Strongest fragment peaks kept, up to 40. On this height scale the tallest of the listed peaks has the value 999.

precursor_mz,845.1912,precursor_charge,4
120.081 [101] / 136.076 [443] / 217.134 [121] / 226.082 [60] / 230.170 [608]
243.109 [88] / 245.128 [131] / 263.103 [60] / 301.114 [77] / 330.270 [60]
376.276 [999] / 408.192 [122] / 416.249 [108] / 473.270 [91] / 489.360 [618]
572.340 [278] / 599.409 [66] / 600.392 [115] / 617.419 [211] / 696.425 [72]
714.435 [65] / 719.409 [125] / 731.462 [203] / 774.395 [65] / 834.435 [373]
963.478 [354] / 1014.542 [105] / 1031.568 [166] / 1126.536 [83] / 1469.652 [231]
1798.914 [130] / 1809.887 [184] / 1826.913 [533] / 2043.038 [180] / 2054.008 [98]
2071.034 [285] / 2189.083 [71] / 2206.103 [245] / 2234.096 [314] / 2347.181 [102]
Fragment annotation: y1+ +K(+229.16) 376.276; y2+ +I 489.360; y3+ +Q 617.419; y4+ +N 731.462; y7+ +N(+0.98)GQ 1031.568; b1+ +(+229.16)-W 416.249; b2+ +G 473.270; b3+ +V 572.340; b4+ +F 719.409; b5+ +D 834.435; b6+ +E 963.478; b7+ +Y 1126.536; b10+ +NND 1469.652; b11+ +K(+229.16) 1826.913; b13+ +PF 2071.034; b14+ +Y 2234.096; b15+ +I 2347.181; y3-H2O+ 599.409; y3-NH3+ 600.392; y4-NH3+ 714.435; y7-NH3+ 1014.542; b11-NH3+ 1809.887; b13-NH3+ 2054.008; a11+ 1798.914; a13+ 2043.038; a14+ 2206.103; internal PF-CO 217.134; internal QN 243.109; internal PF 245.128; internal FD 263.103; internal N(+0.98)GQ 301.114; internal PFY 408.192; F immonium 120.081; Y immonium 136.076; cleaved tag 230.170
Putative peptide: (+229.16)-WGVFDEYNNDK(+229.16)PFYIN(+0.98)GQNQIK(+229.16)
Certainty: 75%
Other possibilities: (+229.16)-WGVFDEYNNDK(+229.16)PFYINGQ(+0.98)NQIK(+229.16) [10%]
The peaks do not settle the modification site.
From protein: Calcium-activated chloride channel regulator 2 (CLCA2, Q9UQC9) | Protein positions: 171-192

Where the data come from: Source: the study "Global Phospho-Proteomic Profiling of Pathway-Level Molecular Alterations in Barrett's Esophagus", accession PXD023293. The sample under study is from Homo sapiens. The sample: material: esophageal biopsy; multiplexed: Barrett's esophagus, paired adjacent normal and non-Barrett's control biopsies. Proteins were subjected to digestion with trypsin. For these measurements the instrument was Q Exactive HF-X. These are deconvoluted peaks, so an ion of higher charge, the precursor included, can appear at its 1+ m/z.